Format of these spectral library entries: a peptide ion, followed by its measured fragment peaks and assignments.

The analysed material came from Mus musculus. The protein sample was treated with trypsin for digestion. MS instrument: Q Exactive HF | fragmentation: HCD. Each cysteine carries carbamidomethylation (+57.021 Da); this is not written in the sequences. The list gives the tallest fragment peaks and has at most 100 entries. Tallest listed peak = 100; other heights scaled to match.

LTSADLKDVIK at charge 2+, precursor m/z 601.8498
120.080 70
125.107 5
129.065 8
129.102 100 y1-H2O
130.086 48 y1-NH3
136.075 52
139.436 5
141.101 8
142.122 28
143.117 6
147.112 71 y1
152.107 9
155.081 26
157.096 8
157.133 6
159.076 10
159.090 7
163.041 4
169.096 7
169.133 26
171.076 8
173.092 5
173.128 20
175.119 46
181.097 8
183.148 8
185.128 6
185.163 7
187.143 53 a2
190.053 19
197.128 22 b2-H2O
199.107 5
211.142 6
213.085 4
215.138 26 b2
223.469 10
226.116 8
230.080 10
232.139 10
235.117 5
250.118 24
251.148 9
257.122 7
260.196 19 y2
262.138 7
270.180 10
274.102 10 int(SAD)
278.110 6
286.148 7
289.628 5
290.160 22
304.976 5
308.170 49
312.141 6
341.142 6
379.208 27
399.129 6
427.127 11
474.289 7 y4
486.213 9
488.257 22
494.784 19 y9++
511.252 10
553.232 6
566.288 6
567.279 10
583.267 25
630.305 6
640.280 9
662.319 8
715.466 9 y6
729.377 6
775.406 10
777.411 31
800.355 6
830.490 11 y7
844.456 6
900.406 5
901.529 9 y8
924.435 9
988.566 35 y9
1021.487 7
1089.623 16 y10
P(correct): 0.99

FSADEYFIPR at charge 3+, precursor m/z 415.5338
120.081 100 imm F
120.090 3
129.102 34
130.086 9
130.096 2
133.095 2
136.075 67 imm Y
140.081 2
141.102 2
143.117 13
147.112 16
155.081 3
155.117 2
157.096 8
158.091 9 y1-NH3
159.076 7 int(SA)
159.091 2
170.059 2
171.112 3
175.118 44 y1
185.056 2
185.127 2
187.070 3 int(AD)
189.085 2
200.138 7
201.122 3
207.112 6 a2
215.139 2
217.097 3 b2-H2O
226.117 2
229.154 2
233.163 6
235.106 9 b2
242.187 2
245.074 10 int(DE)
245.185 2
255.144 22 y2-NH3
258.144 2
260.196 19
266.632 2
271.139 9
272.170 62 y2
274.102 7 int(SAD)
293.110 2 int(EY)
304.973 6
311.136 2 int(YF)
316.112 3 int(ADE)
324.139 2
330.594 2
339.382 2
344.975 24
345.221 3
345.972 2
385.253 26 y3
387.212 3
393.187 4
403.150 2
408.135 2 int(DEY)
413.190 6
421.170 7 b4
505.192 2
532.321 36 y4
550.206 2 b5
559.343 3
643.406 3
695.388 3 y5
P(correct): 0.99

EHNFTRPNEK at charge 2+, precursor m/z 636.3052
120.081 5 imm F
129.102 100 y1-H2O
130.085 39 y1-NH3
136.075 7
147.112 75 y1
166.061 19
175.118 34
178.494 4
186.126 5
189.087 7
194.092 5
203.068 5
204.074 5
218.150 6
219.150 6
221.103 54
223.496 7
223.517 8
239.114 8 a2
240.135 8
244.093 9 int(NE)
246.180 24
247.143 5
249.097 79 b2-H2O
250.080 6
252.105 6
258.143 8 y2-H2O
262.138 36
267.107 75 b2
276.157 8 y2
284.125 5
304.113 10
304.987 5
314.932 5
333.211 35
359.205 6
363.141 30 b3-H2O
370.412 5
372.187 9 y3-H2O
373.128 33
373.212 8
374.210 20
381.148 12 b3
384.234 7
385.703 6
390.197 10 y3
391.145 39
444.203 9
448.241 7
454.191 8
462.219 22
472.202 25
487.247 10 y4
488.307 24
490.221 11 b8-NH3++
519.268 6 int(NFTR)
537.267 10
545.746 5
554.250 7 b9-H2O++
572.339 6
592.290 9
618.306 25
618.796 6
619.291 8
627.303 27 precursor-H2O++
744.399 22 y6
765.368 6
771.418 5
877.411 11
891.465 32 y7
988.485 9 y8-NH3
1005.500 81 y8
1142.568 6 y9
P(correct): 0.99

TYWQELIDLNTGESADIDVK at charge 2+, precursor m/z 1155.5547
120.080 15
129.102 24 y1-H2O
130.086 8 y1-NH3
136.075 12 imm Y
147.112 31 y1
159.091 100 imm W
175.118 27
204.113 11
216.096 7 int(NT)
221.930 36
230.112 8 int(QE-CO)
237.123 14 a2
246.180 15 y2
258.107 27 int(QE)
265.115 8 b2
285.594 7
298.117 16
304.986 9
314.167 8
315.142 52 int(WQ)
353.178 8
361.206 16 y3
444.187 12 int(WQE)
474.289 14 y4
557.275 7
579.253 8 b4
708.289 15 b5
747.382 13 y7
821.362 12 b6
933.452 11 y9
1034.513 11 y10
1131.501 7 y11-NH3
1148.550 26 y11
1201.594 11
1261.609 9 y12
1376.638 45 y13
1377.659 9 b11
1489.732 15 y14
1731.863 11 y16
P(correct): 0.99

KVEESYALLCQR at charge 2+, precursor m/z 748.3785
120.081 10
129.091 5
129.102 100
130.086 5
136.075 12 imm Y
147.112 11
171.111 3
175.118 17 y1
183.148 14
189.083 4
210.159 3 b2-H2O
213.122 6
222.002 12
228.132 7
228.170 6 b2
244.164 15
260.195 6
263.102 6
288.200 4
304.981 10
362.169 5
370.241 3
371.226 4
379.193 5
409.244 5
424.366 3
487.324 11
490.227 7
576.287 4 y4
689.371 13 y5
760.404 17 y6
923.468 7 y7
1010.506 23 y8
1139.541 16 y9
1268.583 42 y10
1367.653 20 y11
P(correct): 0.99